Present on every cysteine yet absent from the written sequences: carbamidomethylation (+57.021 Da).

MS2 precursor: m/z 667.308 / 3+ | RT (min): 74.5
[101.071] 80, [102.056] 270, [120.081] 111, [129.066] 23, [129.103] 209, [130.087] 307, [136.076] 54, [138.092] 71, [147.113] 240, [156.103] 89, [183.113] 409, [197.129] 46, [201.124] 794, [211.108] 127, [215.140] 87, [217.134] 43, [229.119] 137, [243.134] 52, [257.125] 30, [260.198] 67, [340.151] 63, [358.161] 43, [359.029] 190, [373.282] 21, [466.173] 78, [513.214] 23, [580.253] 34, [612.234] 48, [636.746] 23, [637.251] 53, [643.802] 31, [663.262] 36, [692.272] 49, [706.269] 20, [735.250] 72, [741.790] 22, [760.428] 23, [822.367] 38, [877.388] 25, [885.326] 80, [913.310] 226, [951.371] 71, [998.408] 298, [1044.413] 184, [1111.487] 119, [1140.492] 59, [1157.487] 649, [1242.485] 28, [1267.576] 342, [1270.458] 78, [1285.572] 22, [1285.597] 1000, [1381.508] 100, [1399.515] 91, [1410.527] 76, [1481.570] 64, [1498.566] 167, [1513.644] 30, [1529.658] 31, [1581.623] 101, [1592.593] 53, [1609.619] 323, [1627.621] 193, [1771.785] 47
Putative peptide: EVELEDPFENMGAQLLK with a calcium ion in place of two protons (+37.947 Da); the site is not settled, 0.40
Labelled peaks:
[101.071] 80 immonium Q, [102.056] 270 a1, [120.081] 111 immonium F, [129.066] 23 ?, [129.103] 209 y1-H2O, [130.087] 307 y1-NH3, [136.076] 54 ?, [138.092] 71 ?, [147.113] 240 y1, [156.103] 89 ?, [183.113] 409 ?, [197.129] 46 ?, [201.124] 794 a2, [211.108] 127 b2-H2O, [215.140] 87 ?, [217.134] 43 ?, [229.119] 137 b2, [243.134] 52 ?, [257.125] 30 internal-GAQ, [260.198] 67 y2, [340.151] 63 b3-H2O, [358.161] 43 b3, [359.029] 190 ?, [373.282] 21 y3, [466.173] 78 ?, [513.214] 23 ?, [580.253] 34 ?, [612.234] 48 ?, [636.746] 23 ?, [637.251] 53 ?, [643.802] 31 ?, [663.262] 36 ?, [692.272] 49 ?, [706.269] 20 ?, [735.250] 72 b6-H2O, [741.790] 22 ?, [760.428] 23 y7, [822.367] 38 ?, [877.388] 25 y15-H2O++, [885.326] 80 ?, [913.310] 226 ?, [951.371] 71 ?, [998.408] 298 ?, [1044.413] 184 ?, [1111.487] 119 ?, [1140.492] 59 ?, [1157.487] 649 ?, [1242.485] 28 ?, [1267.576] 342 ?, [1270.458] 78 ?, [1285.572] 22 ?, [1285.597] 1000 ?, [1381.508] 100 ?, [1399.515] 91 ?, [1410.527] 76 b12-H2O, [1481.570] 64 b13-H2O, [1498.566] 167 ?, [1513.644] 30 ?, [1529.658] 31 y13, [1581.623] 101 ?, [1592.593] 53 ?, [1609.619] 323 b14-H2O, [1627.621] 193 b14, [1771.785] 47 y15

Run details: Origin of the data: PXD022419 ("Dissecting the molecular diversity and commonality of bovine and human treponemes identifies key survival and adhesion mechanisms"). Experimental condition: material: cell pellet. Digestion: trypsin. Analysis was carried out on Q Exactive.